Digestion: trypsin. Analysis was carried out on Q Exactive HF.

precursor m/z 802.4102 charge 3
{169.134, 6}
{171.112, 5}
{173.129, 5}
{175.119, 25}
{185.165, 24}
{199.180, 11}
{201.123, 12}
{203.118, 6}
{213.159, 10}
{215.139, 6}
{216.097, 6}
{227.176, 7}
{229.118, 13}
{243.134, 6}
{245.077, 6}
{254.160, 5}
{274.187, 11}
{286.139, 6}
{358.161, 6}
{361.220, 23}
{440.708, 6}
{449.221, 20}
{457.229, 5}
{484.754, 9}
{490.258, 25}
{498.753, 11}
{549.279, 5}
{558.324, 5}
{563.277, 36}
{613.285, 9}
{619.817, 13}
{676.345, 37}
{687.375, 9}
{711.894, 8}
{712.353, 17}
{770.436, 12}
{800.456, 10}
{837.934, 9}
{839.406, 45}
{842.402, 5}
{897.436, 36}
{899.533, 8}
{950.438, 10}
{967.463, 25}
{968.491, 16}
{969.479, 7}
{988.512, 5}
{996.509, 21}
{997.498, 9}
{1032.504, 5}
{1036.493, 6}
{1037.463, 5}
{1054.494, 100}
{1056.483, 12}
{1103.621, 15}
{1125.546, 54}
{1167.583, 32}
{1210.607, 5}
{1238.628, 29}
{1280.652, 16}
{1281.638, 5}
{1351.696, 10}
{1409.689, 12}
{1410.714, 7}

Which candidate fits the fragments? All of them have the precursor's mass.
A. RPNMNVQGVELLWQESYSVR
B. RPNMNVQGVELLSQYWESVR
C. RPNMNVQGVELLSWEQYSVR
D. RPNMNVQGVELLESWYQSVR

RPNMNVQGVELLSQYWESVR, listed as B. Counting the matched b and y ions gives 19 for A, 23 for B, 20 for C and 19 for D.

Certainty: very strong
Annotated peaks: [(173.129, "int. LS-CO"), (175.119, "y1"), (199.180, "int. LL-CO"), (201.123, "int. LS"), (215.139, "int. EL-CO"), (216.097, "int. SQ"), (227.176, "int. LL"), (229.118, "int. VE"), (243.134, "int. EL"), (254.160, "b2"), (274.187, "y2"), (286.139, "int. GVE"), (361.220, "y3"), (440.708, "b8-NH3 2+"), (449.221, "b8 2+"), (490.258, "y4"), (498.753, "b9 2+"), (563.277, "b10 2+"), (613.285, "b5"), (619.817, "b11 2+"), (676.345, "y5"), (712.353, "b6"), (839.406, "y6"), (897.436, "b8"), (950.438, "y7-NH3"), (967.463, "y7"), (996.509, "b9"), (1036.493, "y8-H2O"), (1037.463, "y8-NH3"), (1054.494, "y8"), (1125.546, "b10"), (1167.583, "y9"), (1238.628, "b11"), (1280.652, "y10"), (1351.696, "b12"), (1409.689, "y11")]